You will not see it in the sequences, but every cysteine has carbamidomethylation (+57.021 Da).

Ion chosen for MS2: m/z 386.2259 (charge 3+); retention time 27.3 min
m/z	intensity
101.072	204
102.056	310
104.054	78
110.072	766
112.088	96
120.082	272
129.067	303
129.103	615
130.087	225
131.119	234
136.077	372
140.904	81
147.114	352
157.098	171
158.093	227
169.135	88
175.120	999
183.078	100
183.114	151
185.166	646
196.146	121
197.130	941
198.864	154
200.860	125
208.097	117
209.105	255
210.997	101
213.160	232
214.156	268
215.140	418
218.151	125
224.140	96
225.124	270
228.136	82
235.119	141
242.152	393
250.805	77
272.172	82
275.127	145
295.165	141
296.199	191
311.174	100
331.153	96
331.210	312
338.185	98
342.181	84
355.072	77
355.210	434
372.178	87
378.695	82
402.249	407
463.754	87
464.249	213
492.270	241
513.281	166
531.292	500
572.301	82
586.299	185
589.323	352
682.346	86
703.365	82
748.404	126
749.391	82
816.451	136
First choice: VLQINPHHAK
Confidence: almost certain, 99%
Alternative assignments: none
Molecular formula: C52H85N17O13
Calculated mass: 1155.6513 Da
Precursor error: +4.0 ppm
Share of listed intensity explained: 34%
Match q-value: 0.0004
Species: Candida albicans
Observed mass: 1155.656 Da
Order not fixed by the main ion series: V1-L2
Annotation: 101.072 imm. Q, 110.072 imm. H, 129.103 y1-H2O+, 130.087 y1-NH3+, 147.114 y1+, 185.166 a2+, 213.160 b2+, 218.151 y2+, 295.165 y5++, 338.185 y3-NH3+, 355.210 y3+, 372.178 internal PHH, 464.249 y8-NH3++, 492.270 y4+, 572.301 y5-NH3+, 589.323 y5+, 703.365 y6+, 816.451 y7+

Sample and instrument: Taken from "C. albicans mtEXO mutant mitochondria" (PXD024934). The sample is from Candida albicans. The enzyme used for digestion was trypsin. MS2 spectra: HCD, acquired on LTQ Orbitrap Elite.